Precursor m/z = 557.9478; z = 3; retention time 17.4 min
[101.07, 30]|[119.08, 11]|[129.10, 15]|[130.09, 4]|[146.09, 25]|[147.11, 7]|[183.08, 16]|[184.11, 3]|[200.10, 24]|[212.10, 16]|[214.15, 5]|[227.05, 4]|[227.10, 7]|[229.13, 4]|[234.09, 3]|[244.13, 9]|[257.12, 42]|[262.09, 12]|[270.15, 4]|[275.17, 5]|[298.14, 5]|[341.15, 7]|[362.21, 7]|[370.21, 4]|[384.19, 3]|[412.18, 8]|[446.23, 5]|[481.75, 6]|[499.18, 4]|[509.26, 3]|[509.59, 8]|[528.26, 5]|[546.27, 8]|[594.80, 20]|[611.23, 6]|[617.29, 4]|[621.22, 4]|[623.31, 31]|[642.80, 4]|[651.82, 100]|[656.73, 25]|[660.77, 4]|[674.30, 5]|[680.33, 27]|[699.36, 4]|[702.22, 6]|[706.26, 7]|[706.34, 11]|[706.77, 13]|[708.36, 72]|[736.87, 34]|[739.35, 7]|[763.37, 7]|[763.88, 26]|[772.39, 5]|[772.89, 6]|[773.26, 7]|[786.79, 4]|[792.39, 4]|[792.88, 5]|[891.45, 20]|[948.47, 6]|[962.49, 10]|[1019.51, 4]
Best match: (cam)-AQIGGPEAGKSEQSGAK
Confidence in the match: favoured
Could also be: n/a
Measured neutral mass: 1670.822 Da
Peaks accounted for: 101.07 -> a1, 129.10 -> y1-H2O, 130.09 -> y1-NH3, 147.11 -> y1, 212.10 -> internal GGP, 227.10 -> internal PE, 229.13 -> a2, 257.12 -> b2, 275.17 -> y3, 298.14 -> internal PEA, 341.15 -> internal GGPE, 362.21 -> y4, 370.21 -> b3, 446.23 -> y9++, 481.75 -> y10++, 546.27 -> y11++, 594.80 -> y12++, 623.31 -> y13++, 651.82 -> y14++, 699.36 -> y15-H2O++, 706.34 -> y7, 708.36 -> y15++, 763.37 -> b16++, 763.88 -> y16-NH3++, 772.39 -> y16++, 772.89 -> y16++ isotope, 891.45 -> y9, 962.49 -> y10

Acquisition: Biological source: Mus musculus. Proteolytic enzyme: trypsin. MS2 spectra: HCD, acquired on Orbitrap Eclipse.